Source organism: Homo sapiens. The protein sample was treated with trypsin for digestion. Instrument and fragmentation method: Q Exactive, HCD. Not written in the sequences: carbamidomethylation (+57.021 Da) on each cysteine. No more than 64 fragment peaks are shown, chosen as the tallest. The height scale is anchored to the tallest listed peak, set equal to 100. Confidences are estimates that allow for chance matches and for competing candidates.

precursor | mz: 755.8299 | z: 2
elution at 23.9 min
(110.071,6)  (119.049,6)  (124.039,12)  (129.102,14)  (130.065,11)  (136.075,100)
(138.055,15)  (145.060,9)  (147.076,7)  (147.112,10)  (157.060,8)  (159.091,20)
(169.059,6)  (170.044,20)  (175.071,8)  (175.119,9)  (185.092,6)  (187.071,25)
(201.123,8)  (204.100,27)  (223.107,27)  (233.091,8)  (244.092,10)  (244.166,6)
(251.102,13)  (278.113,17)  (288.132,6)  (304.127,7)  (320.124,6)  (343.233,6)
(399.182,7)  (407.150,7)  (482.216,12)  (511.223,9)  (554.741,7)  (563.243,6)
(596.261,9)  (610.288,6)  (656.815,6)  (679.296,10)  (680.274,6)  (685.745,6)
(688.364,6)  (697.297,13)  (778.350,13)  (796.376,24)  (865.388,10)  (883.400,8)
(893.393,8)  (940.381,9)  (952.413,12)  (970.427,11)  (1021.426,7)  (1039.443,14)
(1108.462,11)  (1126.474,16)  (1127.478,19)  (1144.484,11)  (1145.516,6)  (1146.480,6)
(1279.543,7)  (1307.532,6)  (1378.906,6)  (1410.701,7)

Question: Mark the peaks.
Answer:
204.100  y(2)
288.132  b(2)
482.216  b(4)
596.261  b(6)
697.297  b(7)
796.376  b(8)
883.400  b(9)
970.427  b(10)
1144.484  b(12)
187.071  y(2)-NH3
1307.532  y(14)-NH3
679.296  b(7)-H2O
778.350  b(8)-H2O
865.388  b(9)-H2O
952.413  b(10)-H2O
1039.443  b(11)-H2O
1126.474  b(12)-H2O
147.076  int(SS-CO)
157.060  int(SS-H2O)
175.071  int(SS)
201.123  int(TV)
223.107  int(SY-CO)
233.091  int(SY-H2O)
251.102  int(SY)
278.113  int(YN)
110.071  imm H
136.075  imm Y
159.091  imm W
1127.478  b(12)-H2O 13C

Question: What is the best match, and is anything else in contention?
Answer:
1) WTGHGGTVSSSSYNA | firm

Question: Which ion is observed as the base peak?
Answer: mz=136.075; ion=imm Y; description=the immonium ion of tyrosine